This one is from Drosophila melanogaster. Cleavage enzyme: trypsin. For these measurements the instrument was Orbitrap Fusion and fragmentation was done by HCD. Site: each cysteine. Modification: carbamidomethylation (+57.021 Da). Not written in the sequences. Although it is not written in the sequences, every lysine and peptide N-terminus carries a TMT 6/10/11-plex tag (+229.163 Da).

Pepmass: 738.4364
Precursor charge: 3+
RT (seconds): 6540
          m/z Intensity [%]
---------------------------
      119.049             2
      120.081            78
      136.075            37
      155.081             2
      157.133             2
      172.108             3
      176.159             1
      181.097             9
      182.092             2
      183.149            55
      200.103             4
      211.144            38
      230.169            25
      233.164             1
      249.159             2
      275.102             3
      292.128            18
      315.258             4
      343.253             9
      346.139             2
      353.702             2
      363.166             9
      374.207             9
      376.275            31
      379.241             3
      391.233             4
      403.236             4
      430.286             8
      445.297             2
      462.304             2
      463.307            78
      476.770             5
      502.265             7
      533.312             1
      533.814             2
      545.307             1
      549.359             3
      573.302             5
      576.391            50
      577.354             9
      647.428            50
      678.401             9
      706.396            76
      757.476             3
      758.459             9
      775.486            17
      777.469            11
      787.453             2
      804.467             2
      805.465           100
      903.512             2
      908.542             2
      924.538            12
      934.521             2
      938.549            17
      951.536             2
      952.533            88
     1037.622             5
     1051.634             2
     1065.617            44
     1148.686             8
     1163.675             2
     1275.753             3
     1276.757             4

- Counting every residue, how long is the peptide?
  15 residues long.

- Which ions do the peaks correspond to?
  376.275: y1 | 463.307: y2 | 576.391: y3 | 647.428: y4 | 775.486: y5 | 938.549: y6 | 1051.634: y7 | 1148.686: y8 | 343.253: b1 | 430.286: b2 | 577.354: b3 | 706.396: b4 | 805.465: b5 | 952.533: b6 | 1065.617: b7 | 1275.753: b9 | 445.297: y2-H2O | 757.476: y5-H2O | 758.459: y5-NH3 | 379.241: y5-H2O 2+ | 787.453: b5-H2O | 934.521: b6-H2O | 315.258: a1 | 549.359: a3 | 678.401: a4 | 777.469: a5 | 924.538: a6 | 1037.622: a7 | 172.108: internal-QA-CO | 183.149: internal-LP-CO | 200.103: internal-QA | 211.144: internal-LP | 292.128: internal-YQ | 363.166: internal-YQA | 374.207: internal-PIY | 502.265: internal-PIYQ | 573.302: internal-PIYQA | 120.081: F immonium | 136.075: Y immonium | 230.169: whole tag

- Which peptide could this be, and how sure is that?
  1. ISFEVFLPIYQAISK	99%

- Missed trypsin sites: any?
  No, none.